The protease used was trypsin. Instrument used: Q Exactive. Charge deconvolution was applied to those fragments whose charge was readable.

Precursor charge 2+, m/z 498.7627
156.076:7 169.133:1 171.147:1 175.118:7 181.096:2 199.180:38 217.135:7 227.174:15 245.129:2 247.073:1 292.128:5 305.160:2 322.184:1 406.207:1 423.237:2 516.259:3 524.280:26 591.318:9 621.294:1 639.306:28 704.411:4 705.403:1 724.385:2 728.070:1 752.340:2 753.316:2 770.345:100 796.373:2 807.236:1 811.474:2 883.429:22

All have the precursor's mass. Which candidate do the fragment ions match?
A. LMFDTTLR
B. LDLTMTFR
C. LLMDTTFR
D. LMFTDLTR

Which one? C, LLMDTTFR.

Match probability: 99%
What each peak is: 175.118 -> y1, 199.180 -> a2, 217.135 -> int. LM-CO, 227.174 -> b2, 245.129 -> int. LM, 247.073 -> int. MD, 305.160 -> y2-NH3, 322.184 -> y2, 406.207 -> y3-NH3, 423.237 -> y3, 524.280 -> y4, 621.294 -> y5-H2O, 639.306 -> y5, 752.340 -> y6-H2O, 753.316 -> y6-NH3, 770.345 -> y6, 883.429 -> y7